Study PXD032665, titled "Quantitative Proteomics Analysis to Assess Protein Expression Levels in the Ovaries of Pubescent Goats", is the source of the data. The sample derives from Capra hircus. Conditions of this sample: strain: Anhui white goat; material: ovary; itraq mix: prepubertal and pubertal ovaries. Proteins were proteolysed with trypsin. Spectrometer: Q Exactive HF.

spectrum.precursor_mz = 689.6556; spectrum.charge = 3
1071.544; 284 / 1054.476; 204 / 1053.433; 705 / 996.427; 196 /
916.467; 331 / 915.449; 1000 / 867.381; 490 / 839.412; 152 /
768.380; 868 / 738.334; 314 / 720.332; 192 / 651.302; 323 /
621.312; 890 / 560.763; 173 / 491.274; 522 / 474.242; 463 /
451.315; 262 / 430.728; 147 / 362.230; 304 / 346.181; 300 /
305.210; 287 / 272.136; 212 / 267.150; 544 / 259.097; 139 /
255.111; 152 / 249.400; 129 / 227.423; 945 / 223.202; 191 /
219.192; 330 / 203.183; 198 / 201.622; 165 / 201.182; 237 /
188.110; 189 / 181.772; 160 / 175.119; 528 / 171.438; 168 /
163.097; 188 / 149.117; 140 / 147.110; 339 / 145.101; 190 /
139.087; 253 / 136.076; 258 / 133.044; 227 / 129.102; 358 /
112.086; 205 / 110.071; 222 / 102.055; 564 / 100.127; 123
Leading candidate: [iTRAQ8plex]-GEC[Carbamidomethyl]SEEGVFFFQGNR
Estimated probability: 99%
Chemical formula: C83[13C]7H131N24[15N]O29S
Explained intensity: 56%
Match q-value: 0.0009
Measured neutral mass: 2065.945 Da
Order taken from the database: G13-N14
Interpreted peaks: 175.12 y(1); 346.18 y(3); 474.24 y(4); 621.31 y(5); 768.38 y(6); 915.45 y(7); 1071.54 y(9); 362.23 b(1); 491.27 b(2); 651.30 b(3); 738.33 b(4); 867.38 b(5); 996.43 b(6); 1053.43 b(7); 272.14 y(2)-17; 720.33 b(4)-18; 102.06 imm(E); 112.09 imm(R-17); 133.04 imm(C(cam)); 305.21 whole tag